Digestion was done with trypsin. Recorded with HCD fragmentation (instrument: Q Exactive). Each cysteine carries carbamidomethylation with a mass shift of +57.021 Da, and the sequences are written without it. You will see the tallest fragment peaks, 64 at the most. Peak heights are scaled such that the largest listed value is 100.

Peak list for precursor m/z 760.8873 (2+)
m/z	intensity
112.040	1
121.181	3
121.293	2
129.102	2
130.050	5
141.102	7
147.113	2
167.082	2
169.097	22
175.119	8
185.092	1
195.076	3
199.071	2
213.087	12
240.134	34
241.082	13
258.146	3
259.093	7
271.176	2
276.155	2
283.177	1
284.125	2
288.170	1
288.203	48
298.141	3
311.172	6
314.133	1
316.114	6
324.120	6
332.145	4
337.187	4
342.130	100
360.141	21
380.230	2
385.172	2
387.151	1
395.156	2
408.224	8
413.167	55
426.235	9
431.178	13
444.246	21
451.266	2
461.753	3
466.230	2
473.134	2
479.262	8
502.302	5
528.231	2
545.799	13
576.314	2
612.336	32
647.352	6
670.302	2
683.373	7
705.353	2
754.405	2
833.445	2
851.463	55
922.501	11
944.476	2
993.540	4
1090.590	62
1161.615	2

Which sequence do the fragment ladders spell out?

Taking the precursor at m/z 760.8873 with its charge of 2+, we get a neutral mass of 1519.760 Da.

In the y series, reading runs from the C-terminus and begins at water plus a proton (19.018):
y1 147.113: +128.095 = K
y2 276.155: +129.042 = E
y4 444.246: +168.091 = maybe A + P; order not shown
y6 612.336: +168.090 = maybe A + P; order not shown
y7 683.373: +71.037 = A
y8 754.405: +71.032 = A
y9 851.463: +97.058 = P
y10 922.501: +71.038 = A
y11 993.540: +71.039 = A
y12 1090.590: +97.050 = P
The whole peptide (MH+) lies 430.18 above the last y ion, matching a stretch of undetermined residues

b ladder (N-terminus first), start = proton (1.007):
b1 130.050: +129.043 = perhaps E
b2 259.093: +129.043 = E
b3 360.141: +101.048 = T
b4 431.178: +71.037 = A
b5 528.231: +97.053 = P
b7 670.302: +142.071 = perhaps A + A

Partial sequence: {129.043}ETAPAAPAA{168.090}{168.091}EK.

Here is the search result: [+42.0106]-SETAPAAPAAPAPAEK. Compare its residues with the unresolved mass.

129.043 = [+42.0106]-S (calculated 129.043)
168.090 = PA (calculated 168.090)
168.091 = PA (calculated 168.090)
Calculated mass 1519.752 Da; observed 1519.760 Da.

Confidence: 99%
Assigned peaks:
ion	m/z
y_1-H2O+	129.102
b_1+	130.050
int(AP-CO)	141.102
y_1+	147.113
int(AP)	169.097
int(APA)	240.134
b_2-H2O+	241.082
y_2-H2O+	258.146
b_2+	259.093
y_2+	276.155
int(PAE)	298.141
int(APAA)	311.172
a_3+	332.145
int(PAAP)	337.187
b_3-H2O+	342.130
b_3+	360.141
int(PAAPA)	408.224
b_4-H2O+	413.167
y_9++	426.235
b_4+	431.178
y_4+	444.246
y_10++	461.753
int(PAPAE)	466.230
int(PAAPAA)	479.262
b_5+	528.231
y_12++	545.799
y_6+	612.336
b_7+	670.302
y_7+	683.373
y_8+	754.405
y_9-H2O+	833.445
y_9+	851.463
y_10+	922.501
y_11+	993.540
y_12+	1090.590